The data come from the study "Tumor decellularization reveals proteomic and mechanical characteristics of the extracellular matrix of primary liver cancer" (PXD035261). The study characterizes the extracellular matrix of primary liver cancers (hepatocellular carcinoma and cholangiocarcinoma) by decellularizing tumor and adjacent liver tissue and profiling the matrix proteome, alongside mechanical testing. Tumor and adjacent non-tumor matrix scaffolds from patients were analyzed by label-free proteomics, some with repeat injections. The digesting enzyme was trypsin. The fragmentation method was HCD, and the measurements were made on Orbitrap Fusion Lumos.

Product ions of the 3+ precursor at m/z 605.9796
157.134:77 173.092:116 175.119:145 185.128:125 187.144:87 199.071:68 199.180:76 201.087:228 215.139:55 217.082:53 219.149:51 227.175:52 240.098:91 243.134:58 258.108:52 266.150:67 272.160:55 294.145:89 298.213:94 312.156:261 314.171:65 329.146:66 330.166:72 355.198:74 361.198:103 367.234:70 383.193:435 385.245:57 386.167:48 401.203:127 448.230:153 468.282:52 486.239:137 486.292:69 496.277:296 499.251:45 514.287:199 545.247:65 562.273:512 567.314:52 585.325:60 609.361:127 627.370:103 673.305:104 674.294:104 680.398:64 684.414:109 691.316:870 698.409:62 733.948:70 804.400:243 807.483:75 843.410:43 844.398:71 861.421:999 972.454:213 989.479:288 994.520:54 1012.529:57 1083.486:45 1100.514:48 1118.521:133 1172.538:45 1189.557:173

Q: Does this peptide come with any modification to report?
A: Negative.

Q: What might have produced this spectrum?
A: ESLALIAEQGLENSWR
Assignment confidence: 0.99

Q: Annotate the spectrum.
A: 157.134 = internal LA-CO, 173.092 = internal AE-CO, 175.119 = y1, 185.128 = internal LA, 199.071 = b2-H2O, 199.180 = internal LI-CO, 201.087 = internal AE, 215.139 = internal LE-CO, 217.082 = b2, 227.175 = internal LI, 240.098 = internal EQ-H2O, 243.134 = internal LE, 258.108 = internal EQ, 272.160 = internal SLA, 298.213 = internal LAL, 312.156 = b3-H2O, 314.171 = internal IAE, 329.146 = internal AEQ, 330.166 = b3, 361.198 = y2, 383.193 = b4-H2O, 385.245 = internal SLAL, 386.167 = internal AEQG, 401.203 = b4, 448.230 = y3, 486.239 = y8-H2O²⁺, 486.292 = a5, 496.277 = b5-H2O, 514.287 = b5, 545.247 = y4-NH3, 562.273 = y4, 609.361 = b6-H2O, 627.370 = b6, 673.305 = y5-H2O, 674.294 = y5-NH3, 680.398 = b7-H2O, 691.316 = y5, 698.409 = b7, 804.400 = y6, 843.410 = y7-H2O, 844.398 = y7-NH3, 861.421 = y7, 972.454 = y8-NH3, 989.479 = y8, 994.520 = b10-H2O, 1012.529 = b10, 1100.514 = y9-H2O, 1118.521 = y9, 1172.538 = y10-NH3, 1189.557 = y10

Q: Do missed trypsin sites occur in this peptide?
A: None were missed.

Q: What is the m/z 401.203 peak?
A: Identity of m/z 401.203: b4 - the first 4 residues (ESLA), charge 1+.

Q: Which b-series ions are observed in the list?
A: b2, b3, b4, b5, b6, b7 and b10.

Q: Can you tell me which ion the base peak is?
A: Peak m/z 861.421 -> y7: the last 7 residues (GLENSWR), charge 1+.